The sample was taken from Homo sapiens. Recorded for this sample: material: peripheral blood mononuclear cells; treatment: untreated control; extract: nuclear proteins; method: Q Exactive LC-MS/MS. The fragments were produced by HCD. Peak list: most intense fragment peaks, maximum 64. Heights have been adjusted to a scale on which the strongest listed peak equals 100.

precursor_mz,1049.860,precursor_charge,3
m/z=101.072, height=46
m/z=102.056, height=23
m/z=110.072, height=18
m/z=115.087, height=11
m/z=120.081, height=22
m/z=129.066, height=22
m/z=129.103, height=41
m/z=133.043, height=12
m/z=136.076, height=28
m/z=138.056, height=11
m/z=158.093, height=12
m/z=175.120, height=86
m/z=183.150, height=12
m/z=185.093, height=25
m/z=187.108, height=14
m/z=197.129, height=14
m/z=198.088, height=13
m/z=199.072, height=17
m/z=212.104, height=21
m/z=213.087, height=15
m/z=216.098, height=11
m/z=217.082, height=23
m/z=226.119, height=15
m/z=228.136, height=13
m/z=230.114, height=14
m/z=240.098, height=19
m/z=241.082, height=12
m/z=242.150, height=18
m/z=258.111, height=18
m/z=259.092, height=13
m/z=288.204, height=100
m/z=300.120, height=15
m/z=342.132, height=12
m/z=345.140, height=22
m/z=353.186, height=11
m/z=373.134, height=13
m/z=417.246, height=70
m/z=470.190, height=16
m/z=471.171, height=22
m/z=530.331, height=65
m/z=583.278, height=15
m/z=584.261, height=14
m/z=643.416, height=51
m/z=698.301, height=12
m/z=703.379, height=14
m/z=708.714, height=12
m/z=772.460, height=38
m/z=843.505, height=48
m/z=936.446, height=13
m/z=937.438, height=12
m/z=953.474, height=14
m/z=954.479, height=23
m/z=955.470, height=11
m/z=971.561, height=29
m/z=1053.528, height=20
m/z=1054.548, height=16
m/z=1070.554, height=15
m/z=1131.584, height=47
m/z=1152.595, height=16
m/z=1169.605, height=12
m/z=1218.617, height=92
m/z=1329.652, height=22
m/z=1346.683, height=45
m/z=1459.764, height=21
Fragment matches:
m/z 288.204: y2
m/z 1218.617: y10
m/z 175.120: y1
m/z 417.246: y3
m/z 530.331: y4
m/z 643.416: y5
m/z 843.505: y7
m/z 1131.584: y9
m/z 101.072: a1
m/z 1346.683: y11
m/z 772.460: y6
m/z 971.561: y8
m/z 217.082: int. SE
m/z 102.056: E immonium
m/z 954.479: b8-H2O M+1
m/z 345.140: int. SEQ
m/z 471.171: b4-NH3
m/z 1329.652: y11-NH3
m/z 212.104: b2-H2O
m/z 1459.764: y12
m/z 1053.528: b9-NH3
m/z 240.098: int. EQ-H2O
m/z 258.111: int. EQ
m/z 242.150: int. QL
m/z 199.072: int. SE-H2O
m/z 1152.595: y20++
m/z 470.190: b4-H2O
m/z 1070.554: b9
m/z 213.087: b2-NH3
m/z 583.278: b5-H2O
m/z 187.108: int. VS
m/z 953.474: b8-H2O
m/z 584.261: b5-NH3
m/z 230.114: b2
m/z 198.088: int. QS-H2O
m/z 228.136: int. LN
m/z 259.092: int. EE
m/z 241.082: int. EE-H2O
m/z 698.301: b6-NH3
m/z 342.132: b3-NH3
m/z 133.043: C(cam) immonium
m/z 158.093: y1-NH3
m/z 216.098: int. QS
Leading candidate: QTEELNKQVVSSSEQLQSC(cam)QAEIIELR at M+1
P(correct): 90%
Runners-up: none
Mods: carbamidomethylation on C19 | Calculated monoisotopic mass: 3145.5561 Da | Matched intensity: 78% | Bond coverage: 15 of 26 | Protein: Keratin, type I cuticular Ha4 (KRT34, O76011) | Position in protein: 250-276 | Organism: Homo sapiens | Neutral mass: 3146.558 Da (M+1 peak) | Stretches of unproven order: Q1-T2, E3-K7, Q8-V9, V10-Q15